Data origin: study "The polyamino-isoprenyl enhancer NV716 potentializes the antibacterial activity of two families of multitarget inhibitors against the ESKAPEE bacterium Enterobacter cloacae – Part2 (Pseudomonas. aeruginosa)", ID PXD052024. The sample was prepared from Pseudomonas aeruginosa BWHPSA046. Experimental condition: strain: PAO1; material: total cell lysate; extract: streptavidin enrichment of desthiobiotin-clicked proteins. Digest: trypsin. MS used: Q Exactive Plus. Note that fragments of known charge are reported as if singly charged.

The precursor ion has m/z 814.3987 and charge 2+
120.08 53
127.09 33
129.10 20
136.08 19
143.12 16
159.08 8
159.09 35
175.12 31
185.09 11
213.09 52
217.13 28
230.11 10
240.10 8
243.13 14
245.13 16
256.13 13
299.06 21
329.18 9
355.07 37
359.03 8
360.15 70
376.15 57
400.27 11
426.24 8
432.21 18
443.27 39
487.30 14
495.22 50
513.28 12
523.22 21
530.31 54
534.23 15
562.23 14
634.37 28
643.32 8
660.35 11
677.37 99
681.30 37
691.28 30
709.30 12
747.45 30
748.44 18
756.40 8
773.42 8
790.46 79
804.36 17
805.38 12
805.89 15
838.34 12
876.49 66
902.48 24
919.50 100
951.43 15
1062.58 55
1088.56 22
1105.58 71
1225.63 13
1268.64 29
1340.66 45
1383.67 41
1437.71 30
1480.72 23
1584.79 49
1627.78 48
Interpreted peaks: immonium F 120.08 | immonium Y 136.08 | immonium W 159.09 | y1 175.12 | internal-SP 185.09 | internal-PD 213.09 | a2 217.13 | internal-EL 243.13 | b2 245.13 | b3 360.15 | internal-PDY 376.15 | y3-NH3 426.24 | y3 443.27 | a4 495.22 | y4-NH3 513.28 | b4 523.22 | y4 530.31 | internal-PDYW 562.23 | y5-NH3 660.35 | y5 677.37 | a5 681.30 | internal-PDYWE 691.28 | b5 709.30 | y6-NH3 773.42 | y6 790.46 | internal-PDYWEL 804.36 | precursor-NH3^2 805.89 | b6 838.34 | y7-NH3 902.48 | y7 919.50 | b7 951.43 | y8-NH3 1088.56 | y8 1105.58 | y9 1268.64 | y10 1383.67 | y11 1480.72
Matches:
1) FPDYWELFSPK(carb)R - 90%
Modified residues: carbamylation on K11
Error: -0.1 ppm
Matched intensity: 65%
Backbone bonds with an ion: 10 of 11
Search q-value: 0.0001
Measured neutral mass: 1626.783 Da